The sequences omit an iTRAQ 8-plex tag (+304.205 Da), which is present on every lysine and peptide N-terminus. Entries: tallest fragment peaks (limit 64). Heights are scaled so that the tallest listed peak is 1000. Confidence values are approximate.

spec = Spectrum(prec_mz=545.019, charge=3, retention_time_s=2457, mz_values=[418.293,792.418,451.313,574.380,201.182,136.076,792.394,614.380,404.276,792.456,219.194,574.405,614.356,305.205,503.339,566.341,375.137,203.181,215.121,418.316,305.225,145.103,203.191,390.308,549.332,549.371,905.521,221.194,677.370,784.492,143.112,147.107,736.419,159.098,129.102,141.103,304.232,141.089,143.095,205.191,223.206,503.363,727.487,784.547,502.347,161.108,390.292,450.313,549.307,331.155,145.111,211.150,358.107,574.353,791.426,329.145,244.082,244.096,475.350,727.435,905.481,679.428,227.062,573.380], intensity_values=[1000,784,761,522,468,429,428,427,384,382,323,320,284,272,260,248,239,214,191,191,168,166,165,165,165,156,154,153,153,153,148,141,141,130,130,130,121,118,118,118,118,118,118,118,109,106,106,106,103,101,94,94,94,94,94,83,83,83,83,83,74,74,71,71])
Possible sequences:
* VVAPLIGLDK (99%)
Chemical formula: C62[13C]14H133N17[15N]2O19
Calculated monoisotopic mass: 1632.0436 Da
Cleavages seen: 6 of 9
Protein: 7-cyano-7-deazaguanine synthase (queC, A0A097QT08)
Location: 165-174
Organism: Thermococcus eurythermalis
Precursor neutral mass: 1632.035 Da
Annotation: [(451.313, "y1"), (566.341, "y2"), (679.428, "y3"), (404.276, "b1"), (503.339, "b2"), (574.380, "b3"), (549.307, "y2-NH3"), (475.350, "a2"), (305.205, "intact tag")]

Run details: Taxon: Thermococcus eurythermalis. Recorded for this sample: strain: A501; material: cells; medium: Thermococcales rich medium; time: mid-exponential phase; mixed conditions: pH 4, pH 7 (control), pH 9; genome: CP008887-CP008888. Enzyme used for proteolysis: trypsin. Acquired on TripleTOF 5600.